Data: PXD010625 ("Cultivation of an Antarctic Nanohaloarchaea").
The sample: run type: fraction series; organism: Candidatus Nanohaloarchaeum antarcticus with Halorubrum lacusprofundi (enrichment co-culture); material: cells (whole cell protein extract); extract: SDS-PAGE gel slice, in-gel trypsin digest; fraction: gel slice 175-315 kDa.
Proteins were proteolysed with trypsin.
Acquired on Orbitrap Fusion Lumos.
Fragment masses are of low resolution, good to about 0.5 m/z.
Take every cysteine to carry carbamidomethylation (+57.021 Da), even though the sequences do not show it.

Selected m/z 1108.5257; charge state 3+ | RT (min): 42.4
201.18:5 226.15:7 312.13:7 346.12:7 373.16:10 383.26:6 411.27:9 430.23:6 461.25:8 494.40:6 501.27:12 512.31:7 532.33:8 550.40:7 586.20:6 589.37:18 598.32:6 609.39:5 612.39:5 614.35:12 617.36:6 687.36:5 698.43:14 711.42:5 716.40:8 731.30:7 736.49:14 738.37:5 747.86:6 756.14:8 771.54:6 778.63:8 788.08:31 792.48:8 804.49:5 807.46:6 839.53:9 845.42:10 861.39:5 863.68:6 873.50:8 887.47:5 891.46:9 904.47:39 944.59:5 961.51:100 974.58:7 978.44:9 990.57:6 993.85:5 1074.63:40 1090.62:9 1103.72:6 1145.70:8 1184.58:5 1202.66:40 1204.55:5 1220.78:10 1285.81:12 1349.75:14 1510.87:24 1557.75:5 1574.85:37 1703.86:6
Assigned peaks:
961.51	y_10
1074.63	y_11
1202.66	y_13
904.47	y_9
1574.85	y_16
788.08	y_16^2
589.37	y_6
1349.75	y_14
698.43	b_7-H2O
736.49	y_7
1285.81	b_25-H2O^2
1220.78	b_11
845.42	b_8-H2O
411.27	b_4-H2O
978.44	b_9
1145.70	y_12
532.33	y_5
716.40	b_7
461.25	y_4
512.31	b_5-H2O
312.13	b_3-H2O
807.46	y_8
617.36	a_6
1703.86	y_17
944.59	y_10-NH3
201.18	a_2
1184.58	y_13-H2O
887.47	y_9-NH3
Call: EVTVTDAFDELVETAEPQM[+15.9949]GAIGPAFGADAQK - 99%
Modifications: oxidation on M19
Calculated monoisotopic mass: 3322.5551 Da
Error: +0.0 ppm
Matched intensity: 65%
Bonds covered: 16 of 31
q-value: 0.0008
Order not fixed by the main ion series: E1-A7, F8-D9, E10-L11, V12-A15, P17-Q18, D29-K32